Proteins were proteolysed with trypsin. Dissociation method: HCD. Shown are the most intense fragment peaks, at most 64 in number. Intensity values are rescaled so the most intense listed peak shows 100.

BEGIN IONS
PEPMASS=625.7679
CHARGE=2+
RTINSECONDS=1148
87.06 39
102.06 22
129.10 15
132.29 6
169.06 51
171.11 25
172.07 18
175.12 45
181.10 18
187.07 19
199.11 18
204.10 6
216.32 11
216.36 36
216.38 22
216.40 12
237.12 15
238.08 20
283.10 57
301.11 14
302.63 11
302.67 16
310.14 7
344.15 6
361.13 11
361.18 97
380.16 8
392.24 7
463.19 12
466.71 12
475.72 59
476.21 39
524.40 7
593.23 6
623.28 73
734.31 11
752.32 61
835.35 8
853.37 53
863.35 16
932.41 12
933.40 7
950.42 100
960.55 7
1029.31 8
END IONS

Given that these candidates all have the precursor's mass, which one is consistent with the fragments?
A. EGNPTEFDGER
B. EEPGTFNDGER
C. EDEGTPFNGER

Pick A, EGNPTEFDGER. Counting the matched b and y ions gives 10 for A, 3 for B and 2 for C.

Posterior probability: 99%
Peak labels:
175.12  y1
361.18  y3
476.21  y4
623.28  y5
752.32  y6
853.37  y7
950.42  y8
475.72  y8^2
187.07  b2
301.11  b3
344.15  y3-NH3
734.31  y6-H2O
932.41  y8-H2O
933.40  y8-NH3
466.71  y8-H2O^2
169.06  b2-H2O
283.10  b3-H2O
380.16  b4-H2O
102.06  a1
171.11  int(PT-CO)
172.07  int(GN)
181.10  int(PT-H2O)
199.11  int(PT)
87.06  Imm-N